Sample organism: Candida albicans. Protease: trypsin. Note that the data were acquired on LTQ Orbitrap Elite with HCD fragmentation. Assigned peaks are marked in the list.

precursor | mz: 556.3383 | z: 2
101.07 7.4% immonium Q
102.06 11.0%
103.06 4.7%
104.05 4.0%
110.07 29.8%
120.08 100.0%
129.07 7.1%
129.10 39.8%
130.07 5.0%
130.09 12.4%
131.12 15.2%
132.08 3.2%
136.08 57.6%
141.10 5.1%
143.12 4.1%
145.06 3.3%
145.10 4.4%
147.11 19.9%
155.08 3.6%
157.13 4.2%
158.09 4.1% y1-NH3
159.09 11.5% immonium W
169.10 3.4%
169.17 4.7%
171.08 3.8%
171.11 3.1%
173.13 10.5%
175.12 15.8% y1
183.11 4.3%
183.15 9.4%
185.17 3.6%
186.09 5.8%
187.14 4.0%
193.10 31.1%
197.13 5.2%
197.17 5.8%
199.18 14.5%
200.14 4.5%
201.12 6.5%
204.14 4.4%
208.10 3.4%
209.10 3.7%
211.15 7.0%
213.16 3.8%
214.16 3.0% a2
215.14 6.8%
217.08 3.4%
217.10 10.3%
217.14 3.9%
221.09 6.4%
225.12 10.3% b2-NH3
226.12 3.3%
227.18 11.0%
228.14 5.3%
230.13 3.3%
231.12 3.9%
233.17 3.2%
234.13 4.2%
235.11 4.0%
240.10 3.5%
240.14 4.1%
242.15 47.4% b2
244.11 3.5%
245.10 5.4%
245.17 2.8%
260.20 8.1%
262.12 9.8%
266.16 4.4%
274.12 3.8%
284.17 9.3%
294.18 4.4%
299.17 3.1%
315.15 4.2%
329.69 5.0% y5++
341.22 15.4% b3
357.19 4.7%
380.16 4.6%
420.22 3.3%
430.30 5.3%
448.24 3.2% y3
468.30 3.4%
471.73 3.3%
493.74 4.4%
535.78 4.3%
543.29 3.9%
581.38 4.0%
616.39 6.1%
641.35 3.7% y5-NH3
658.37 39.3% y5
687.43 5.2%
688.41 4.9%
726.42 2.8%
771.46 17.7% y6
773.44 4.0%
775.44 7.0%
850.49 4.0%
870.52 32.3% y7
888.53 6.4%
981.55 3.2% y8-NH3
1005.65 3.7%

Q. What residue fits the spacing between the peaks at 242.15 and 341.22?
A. Gap 99.07: valine (V), residue mass 99.07.

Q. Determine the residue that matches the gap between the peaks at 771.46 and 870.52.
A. The peaks are 99.06 apart, matching valine (V) with residue mass 99.07.

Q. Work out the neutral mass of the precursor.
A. M = (m/z − 1.00728) × 2 = 1110.662 Da.

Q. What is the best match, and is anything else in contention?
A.
1. IQVLPISWR	confident

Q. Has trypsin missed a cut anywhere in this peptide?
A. No.

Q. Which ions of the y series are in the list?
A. y1, y3, y5, y6 and y7.

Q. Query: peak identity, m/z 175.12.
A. The signal at m/z 175.12 is annotated y1: the last residue (R), charge 1+.